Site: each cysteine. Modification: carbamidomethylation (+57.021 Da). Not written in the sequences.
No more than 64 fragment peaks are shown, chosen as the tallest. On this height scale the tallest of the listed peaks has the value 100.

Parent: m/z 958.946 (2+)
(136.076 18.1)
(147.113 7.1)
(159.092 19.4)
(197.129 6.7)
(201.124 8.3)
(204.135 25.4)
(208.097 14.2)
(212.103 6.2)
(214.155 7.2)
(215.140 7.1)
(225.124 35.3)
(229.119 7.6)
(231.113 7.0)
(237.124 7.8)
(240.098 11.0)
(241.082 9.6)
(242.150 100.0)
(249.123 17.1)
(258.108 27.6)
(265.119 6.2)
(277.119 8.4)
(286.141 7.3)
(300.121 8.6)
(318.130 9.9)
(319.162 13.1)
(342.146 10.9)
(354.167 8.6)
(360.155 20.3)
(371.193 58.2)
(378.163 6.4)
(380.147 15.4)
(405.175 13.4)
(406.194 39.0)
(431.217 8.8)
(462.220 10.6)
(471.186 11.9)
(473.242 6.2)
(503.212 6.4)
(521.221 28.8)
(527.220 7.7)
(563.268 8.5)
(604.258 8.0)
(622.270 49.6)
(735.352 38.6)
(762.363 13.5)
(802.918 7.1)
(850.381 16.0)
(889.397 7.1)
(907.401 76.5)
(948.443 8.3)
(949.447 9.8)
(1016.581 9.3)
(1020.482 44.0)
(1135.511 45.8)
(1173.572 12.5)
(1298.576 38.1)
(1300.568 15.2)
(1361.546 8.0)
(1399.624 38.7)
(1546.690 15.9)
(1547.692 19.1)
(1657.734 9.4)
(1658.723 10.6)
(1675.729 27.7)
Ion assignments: 136.076 = imm(Y); 147.113 = y1; 197.129 = int. LT-H2O; 201.124 = int. DL-CO; 204.135 = y2; 214.155 = a2; 215.140 = int. LT; 225.124 = b2-NH3; 229.119 = int. DL; 231.113 = int. FT-H2O; 237.124 = int. TY-CO; 240.098 = int. QE-H2O; 242.150 = b2; 249.123 = int. FT; 258.108 = int. QE; 265.119 = int. TY; 277.119 = int. EF; 286.141 = int. DLG; 319.162 = y3; 354.167 = b3-NH3; 360.155 = int. EFT-H2O; 371.193 = b3; 378.163 = int. EFT; 380.147 = int. TYD; 405.175 = int. QEF; 406.194 = y4; 503.212 = y5-H2O; 521.221 = y5; 604.258 = y6-H2O; 622.270 = y6; 735.352 = y7; 850.381 = y8; 889.397 = y9-H2O; 907.401 = y9; 1020.482 = y10; 1135.511 = y11; 1298.576 = y12; 1399.624 = y13; 1546.690 = y14; 1547.692 = y14 M+1; 1657.734 = y15-H2O; 1658.723 = y15-NH3; 1675.729 = y15
Top candidate: LQEFTYDLGDLTDSDGK - firm
Modified residues: none; Intensity explained: 82%; Bonds covered: 15 of 16; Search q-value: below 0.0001; Precursor neutral mass: 1915.877 Da; Residues whose order the peaks leave open: L1-Q2
Apparently also in the isolation window: TSELVYNQESEWAEQQWAQTGEEK, charge 3, m/z 957.43; its peaks: 318.130 = b3; 431.217 = b4; 462.220 = y4; 563.268 = y5; 762.363 = y7; 948.443 = y8

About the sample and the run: The peptides result from digestion with trypsin. Fragmentation used: HCD.